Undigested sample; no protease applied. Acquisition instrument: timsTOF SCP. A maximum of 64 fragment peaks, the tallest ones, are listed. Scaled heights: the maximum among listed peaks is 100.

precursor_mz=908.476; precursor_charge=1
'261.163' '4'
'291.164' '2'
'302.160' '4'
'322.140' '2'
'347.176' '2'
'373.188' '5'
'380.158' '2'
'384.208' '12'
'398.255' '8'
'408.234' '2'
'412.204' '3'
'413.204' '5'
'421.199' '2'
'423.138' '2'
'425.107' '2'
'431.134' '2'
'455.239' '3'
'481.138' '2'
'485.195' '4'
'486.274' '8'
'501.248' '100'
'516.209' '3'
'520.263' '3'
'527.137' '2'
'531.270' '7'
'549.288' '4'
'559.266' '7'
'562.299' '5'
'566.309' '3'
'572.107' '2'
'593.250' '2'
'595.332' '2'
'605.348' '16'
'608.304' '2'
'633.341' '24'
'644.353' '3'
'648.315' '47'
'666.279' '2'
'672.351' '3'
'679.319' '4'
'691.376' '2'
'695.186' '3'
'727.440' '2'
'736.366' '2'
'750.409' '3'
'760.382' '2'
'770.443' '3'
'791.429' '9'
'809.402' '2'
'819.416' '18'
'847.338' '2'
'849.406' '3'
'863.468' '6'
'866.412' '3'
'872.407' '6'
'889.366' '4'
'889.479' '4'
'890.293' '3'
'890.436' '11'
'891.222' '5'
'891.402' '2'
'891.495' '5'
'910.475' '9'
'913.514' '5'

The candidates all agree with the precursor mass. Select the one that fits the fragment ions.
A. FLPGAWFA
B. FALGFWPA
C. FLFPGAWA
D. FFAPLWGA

Final answer: C, FLFPGAWA. In terms of matched b and y ions, the counts are 5 for A, 3 for B, 8 for C and 1 for D.

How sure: confident, 98%
Identified fragments:
mz,ion
501.25,y5
648.32,y6
633.34,b6
819.42,b7
605.35,a6
890.44,prec-H2O
791.43,a7
373.19,int. FPGA
562.30,b5
261.16,b2
412.20,int. PGAW
408.23,b3
347.18,y3